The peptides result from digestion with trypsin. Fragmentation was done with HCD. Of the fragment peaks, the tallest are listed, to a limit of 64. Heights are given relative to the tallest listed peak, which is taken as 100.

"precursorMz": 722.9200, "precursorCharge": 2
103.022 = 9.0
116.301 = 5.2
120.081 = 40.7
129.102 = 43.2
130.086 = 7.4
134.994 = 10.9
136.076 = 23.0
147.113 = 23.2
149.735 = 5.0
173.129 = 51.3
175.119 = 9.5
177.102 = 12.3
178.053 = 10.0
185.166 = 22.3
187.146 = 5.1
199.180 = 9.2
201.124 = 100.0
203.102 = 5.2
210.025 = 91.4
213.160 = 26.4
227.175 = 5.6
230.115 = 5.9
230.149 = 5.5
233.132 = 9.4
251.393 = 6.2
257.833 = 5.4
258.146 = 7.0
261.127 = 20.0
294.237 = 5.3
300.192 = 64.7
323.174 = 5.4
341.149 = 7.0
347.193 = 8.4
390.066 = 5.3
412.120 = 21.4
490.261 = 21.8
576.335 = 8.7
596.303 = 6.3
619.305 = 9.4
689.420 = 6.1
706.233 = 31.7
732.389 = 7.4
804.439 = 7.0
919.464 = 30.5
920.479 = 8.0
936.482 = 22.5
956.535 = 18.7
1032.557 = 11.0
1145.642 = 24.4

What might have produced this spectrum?
#1 SLVLLDDLTKAEK (firm, 99%)

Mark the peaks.
147.11 [y1 +K]; 347.19 [y3 +AE]; 576.34 [y5 +TK]; 689.42 [y6 +L]; 804.44 [y7 +D]; 1032.56 [y9 +LD]; 1145.64 [y10 +L]; 201.12 [b2 +SL]; 300.19 [b3 +V]; 129.10 [y1-H2O]; 130.09 [y1-NH3]; 258.15 [y2-H2O]; 173.13 [a2]

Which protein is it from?
Cilia- and flagella-associated protein 54 (CFAP54, Q96N23), residues 2482 to 2494.